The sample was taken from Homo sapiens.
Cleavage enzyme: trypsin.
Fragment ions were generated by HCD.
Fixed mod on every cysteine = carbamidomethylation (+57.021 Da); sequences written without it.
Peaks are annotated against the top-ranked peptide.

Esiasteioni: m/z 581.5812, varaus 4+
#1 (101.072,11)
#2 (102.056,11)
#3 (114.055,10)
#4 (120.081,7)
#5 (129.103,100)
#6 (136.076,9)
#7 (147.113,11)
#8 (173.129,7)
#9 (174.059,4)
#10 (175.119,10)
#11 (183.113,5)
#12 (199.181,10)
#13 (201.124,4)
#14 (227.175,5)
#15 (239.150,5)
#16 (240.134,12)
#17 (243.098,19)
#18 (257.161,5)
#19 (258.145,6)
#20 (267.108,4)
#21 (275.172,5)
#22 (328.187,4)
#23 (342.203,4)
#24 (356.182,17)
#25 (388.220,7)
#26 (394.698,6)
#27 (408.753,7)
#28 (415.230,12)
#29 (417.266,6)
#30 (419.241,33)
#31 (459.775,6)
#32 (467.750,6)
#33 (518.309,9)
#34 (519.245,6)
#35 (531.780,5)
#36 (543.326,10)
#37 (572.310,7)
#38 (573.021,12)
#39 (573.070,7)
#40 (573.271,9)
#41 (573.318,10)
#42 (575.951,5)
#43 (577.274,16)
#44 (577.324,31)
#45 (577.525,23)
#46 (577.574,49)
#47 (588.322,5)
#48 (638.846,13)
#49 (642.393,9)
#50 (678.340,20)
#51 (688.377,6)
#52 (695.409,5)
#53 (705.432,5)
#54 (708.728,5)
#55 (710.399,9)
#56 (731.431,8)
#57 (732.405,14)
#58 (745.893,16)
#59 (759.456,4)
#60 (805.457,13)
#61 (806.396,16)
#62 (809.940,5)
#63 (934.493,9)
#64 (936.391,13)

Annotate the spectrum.
175.119: y1, 419.241: y3, 518.309: y4, 678.340: y5, 806.396: y6, 934.493: y7, 467.750: y7^2, 531.780: y8^2, 588.322: y9^2, 638.846: y10^2, 688.377: y11^2, 745.893: y12^2, 809.940: y13^2, 708.728: y17^3, 732.405: y18^3, 705.432: b6, 417.266: b7^2, 695.409: b12^2, 759.456: b13^2, 183.113: b2-NH3, 408.753: b7-NH3^2, 577.324: precursor-NH3^4, 101.072: Q immonium, 120.081: F immonium, 136.076: Y immonium, 577.574: precursor-NH3^4+i

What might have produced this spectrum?
KATKYLKDVTLQKQCVPFR
Certainty: 99%

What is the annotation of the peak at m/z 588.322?
Peak at m/z 588.322, assigned y9^2: the last 9 residues (LQKQCVPFR), charge 2+.

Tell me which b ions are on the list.
b6, b7, b12 and b13.

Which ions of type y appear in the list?
y1, y3, y4, y5, y6, y7, y8, y9, y10, y11, y12, y13, y17 and y18.

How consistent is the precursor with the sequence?
The theoretical m/z is 581.5793, which gives an error of +3.2 ppm.